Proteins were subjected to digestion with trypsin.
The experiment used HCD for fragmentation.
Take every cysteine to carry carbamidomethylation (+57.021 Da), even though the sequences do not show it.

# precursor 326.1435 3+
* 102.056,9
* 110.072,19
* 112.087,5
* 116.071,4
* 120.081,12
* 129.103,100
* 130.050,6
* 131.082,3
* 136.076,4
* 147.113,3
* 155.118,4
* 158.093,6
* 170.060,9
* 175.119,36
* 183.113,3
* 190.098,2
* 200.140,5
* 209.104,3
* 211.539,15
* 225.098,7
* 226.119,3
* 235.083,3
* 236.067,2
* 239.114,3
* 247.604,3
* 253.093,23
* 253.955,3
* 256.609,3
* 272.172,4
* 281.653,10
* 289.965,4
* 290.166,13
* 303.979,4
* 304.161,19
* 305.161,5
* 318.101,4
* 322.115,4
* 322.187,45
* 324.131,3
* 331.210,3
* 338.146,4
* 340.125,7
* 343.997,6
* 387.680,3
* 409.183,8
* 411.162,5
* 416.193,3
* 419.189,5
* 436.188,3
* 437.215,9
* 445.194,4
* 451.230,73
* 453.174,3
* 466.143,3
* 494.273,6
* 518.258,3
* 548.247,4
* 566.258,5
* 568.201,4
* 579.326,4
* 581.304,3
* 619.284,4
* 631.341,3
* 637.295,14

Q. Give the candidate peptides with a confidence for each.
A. SDHAEDFR (very strong, 99%)

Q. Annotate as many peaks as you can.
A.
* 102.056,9 [immonium E]
* 110.072,19 [immonium H]
* 112.087,5 [immonium R-NH3]
* 116.071,4 [?]
* 120.081,12 [immonium F]
* 129.103,100 [?]
* 130.050,6 [?]
* 131.082,3 [?]
* 136.076,4 [?]
* 147.113,3 [?]
* 155.118,4 [?]
* 158.093,6 [y1-NH3+]
* 170.060,9 [?]
* 175.119,36 [y1+]
* 183.113,3 [?]
* 190.098,2 [?]
* 200.140,5 [?]
* 209.104,3 [?]
* 211.539,15 [?]
* 225.098,7 [?]
* 226.119,3 [?]
* 235.083,3 [?]
* 236.067,2 [?]
* 239.114,3 [?]
* 247.604,3 [?]
* 253.093,23 [?]
* 253.955,3 [?]
* 256.609,3 [?]
* 272.172,4 [?]
* 281.653,10 [?]
* 289.965,4 [?]
* 290.166,13 [?]
* 303.979,4 [?]
* 304.161,19 [?]
* 305.161,5 [y2-NH3+]
* 318.101,4 [?]
* 322.115,4 [b3-H2O+]
* 322.187,45 [y2+]
* 324.131,3 [int. DHA]
* 331.210,3 [?]
* 338.146,4 [int. HAE]
* 340.125,7 [b3+]
* 343.997,6 [?]
* 387.680,3 [y6++]
* 409.183,8 [?]
* 411.162,5 [b4+]
* 416.193,3 [?]
* 419.189,5 [?]
* 436.188,3 [y7-H2O++]
* 437.215,9 [y3+]
* 445.194,4 [y7++]
* 451.230,73 [?]
* 453.174,3 [int. DHAE]
* 466.143,3 [?]
* 494.273,6 [?]
* 518.258,3 [?]
* 548.247,4 [y4-H2O+]
* 566.258,5 [y4+]
* 568.201,4 [?]
* 579.326,4 [?]
* 581.304,3 [?]
* 619.284,4 [y5-H2O+]
* 631.341,3 [?]
* 637.295,14 [y5+]

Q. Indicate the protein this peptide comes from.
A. Peroxiredoxin-2 (Prdx2, Q61171), residues 59 to 66.

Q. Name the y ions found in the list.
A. y1, y2, y3, y4, y5, y6 and y7.